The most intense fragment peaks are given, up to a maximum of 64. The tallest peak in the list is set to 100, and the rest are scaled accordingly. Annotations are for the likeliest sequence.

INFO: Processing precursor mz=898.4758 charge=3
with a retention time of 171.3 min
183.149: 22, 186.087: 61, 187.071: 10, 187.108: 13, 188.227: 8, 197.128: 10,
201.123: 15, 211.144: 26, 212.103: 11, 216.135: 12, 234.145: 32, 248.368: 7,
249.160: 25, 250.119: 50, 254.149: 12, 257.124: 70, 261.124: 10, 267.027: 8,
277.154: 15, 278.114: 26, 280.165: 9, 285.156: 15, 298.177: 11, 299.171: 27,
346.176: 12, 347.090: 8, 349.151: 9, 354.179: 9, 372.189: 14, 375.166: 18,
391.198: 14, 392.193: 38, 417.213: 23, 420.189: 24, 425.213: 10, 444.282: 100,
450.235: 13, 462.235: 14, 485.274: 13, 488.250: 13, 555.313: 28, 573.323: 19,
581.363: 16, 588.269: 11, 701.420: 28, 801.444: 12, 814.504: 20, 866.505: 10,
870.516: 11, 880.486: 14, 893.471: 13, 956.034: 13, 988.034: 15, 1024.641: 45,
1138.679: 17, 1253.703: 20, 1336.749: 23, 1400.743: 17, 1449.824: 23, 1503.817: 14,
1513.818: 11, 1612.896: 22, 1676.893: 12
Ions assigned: y2 = 234.15 | y4 = 444.28 | y5 = 573.32 | y6 = 701.42 | y7 = 814.50 | y9 = 1024.64 | y10 = 1138.68 | y11 = 1253.70 | y12 = 1400.74 | y13 = 1513.82 | y14 = 1676.89 | y17^2 = 988.03 | b3 = 257.12 | b4 = 420.19 | y2-H2O = 216.14 | y5-H2O = 555.31 | y12-CH4SO = 1336.75 | y13-CH4SO = 1449.82 | y14-CH4SO = 1612.90 | y17-CH4SO^2 = 956.03 | a4 = 392.19 | internal PLS-H2O = 280.17 | internal VGQ = 285.16 | internal PLS = 298.18 | internal GQI = 299.17 | internal ANY = 349.15 | internal SVGQ = 372.19 | internal NYL = 391.20 | internal ANYL = 462.24 | internal PLLKE = 581.36
Suggested sequence: AANYLSVGQIYLM[Oxidation]DNPLLKEPLSK
Confidence: 0.98
Other candidates: none in contention
Formula: C122H197N29O37S | Error: -3.3 ppm | Bond coverage: 14 of 23 | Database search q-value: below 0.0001 | Source protein: Probable phosphoketolase (CT1524, Q8KCA0) | Position in protein: 22-45 | Protein's organism: Chlorobaculum tepidum | Order not shown by the fragments: A1-N3, L5-V7, G8-I10, P16-L17, P21-L22, S23-K24

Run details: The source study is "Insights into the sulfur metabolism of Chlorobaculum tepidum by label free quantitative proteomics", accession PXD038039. organism=Chlorobaculum tepidum TLS. The sample: material: whole cell lysate; time: 40 hours post incubation. Digestion of the proteins employed trypsin. The method of fragmentation was HCD.